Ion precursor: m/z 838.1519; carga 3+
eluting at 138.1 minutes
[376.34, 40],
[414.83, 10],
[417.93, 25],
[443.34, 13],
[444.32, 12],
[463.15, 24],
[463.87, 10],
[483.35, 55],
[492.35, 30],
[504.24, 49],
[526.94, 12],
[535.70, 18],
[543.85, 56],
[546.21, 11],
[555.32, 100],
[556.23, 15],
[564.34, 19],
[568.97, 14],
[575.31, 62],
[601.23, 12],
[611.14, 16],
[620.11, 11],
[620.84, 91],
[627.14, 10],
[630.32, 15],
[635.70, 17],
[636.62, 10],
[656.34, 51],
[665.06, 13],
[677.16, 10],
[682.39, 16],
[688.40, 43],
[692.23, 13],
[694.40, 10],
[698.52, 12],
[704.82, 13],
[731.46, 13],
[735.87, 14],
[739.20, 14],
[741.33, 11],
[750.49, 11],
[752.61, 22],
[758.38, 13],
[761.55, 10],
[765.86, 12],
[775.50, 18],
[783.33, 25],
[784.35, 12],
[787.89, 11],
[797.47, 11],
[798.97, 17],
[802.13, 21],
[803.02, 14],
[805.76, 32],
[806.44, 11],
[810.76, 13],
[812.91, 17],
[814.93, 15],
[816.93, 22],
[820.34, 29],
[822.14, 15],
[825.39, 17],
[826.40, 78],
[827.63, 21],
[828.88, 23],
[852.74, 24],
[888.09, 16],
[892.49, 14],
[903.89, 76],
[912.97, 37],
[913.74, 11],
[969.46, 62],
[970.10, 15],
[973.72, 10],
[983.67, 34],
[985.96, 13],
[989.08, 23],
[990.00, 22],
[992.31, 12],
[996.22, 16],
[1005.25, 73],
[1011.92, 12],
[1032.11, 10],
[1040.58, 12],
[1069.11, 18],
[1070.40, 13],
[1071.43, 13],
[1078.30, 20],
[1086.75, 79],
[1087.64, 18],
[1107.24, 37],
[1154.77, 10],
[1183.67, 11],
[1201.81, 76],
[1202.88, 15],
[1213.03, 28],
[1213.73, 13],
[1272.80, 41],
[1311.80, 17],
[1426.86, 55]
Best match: [TMT6plex]-AAAPAATSISGLADPTSLLAQK[TMT6plex] (0.99)
PTMs: a TMT 6/10/11-plex tag on the N-terminus and a TMT 6/10/11-plex tag on K22
Molecular formula: C105[13C]8H192N26[15N]2O35
Theoretical neutral mass: 2511.4314 Da
Share of listed intensity explained: 44%
Taxon: Paratrimastix pyriformis
Neutral mass: 2511.434 Da
Residues the ladder does not order: A1-A3, P4-A6, T7-S8, S10-G11, P15-L18
Peak annotations: 376.34 (y1); 504.24 (y2); 575.31 (y3); 688.40 (y4); 1086.75 (y8); 543.85 (y8(2+)); 1201.81 (y9); 1272.80 (y10); 822.14 (y14(2+)); 443.34 (b3); 682.39 (b6); 983.67 (b9); 564.34 (b11(2+)); 620.84 (b12(2+)); 1311.80 (b13); 656.34 (b13(2+)); 1426.86 (b14); 912.97 (b18(2+)); 969.46 (b19(2+)); 1005.25 (b20(2+)); 1069.11 (b21(2+)); 555.32 (b11-18(2+)); 1087.64 (y8+i); 1202.88 (y9+i)

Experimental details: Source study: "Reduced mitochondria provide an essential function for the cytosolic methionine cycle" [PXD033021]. The sample is from Paratrimastix pyriformis. Recorded for this sample: material: cells; tmt channels: differential centrifugation subcellular fractions (LOPIT). Protease used: trypsin. Measured on Orbitrap Fusion (CID). Expect fragment mass errors of up to 0.5 m/z.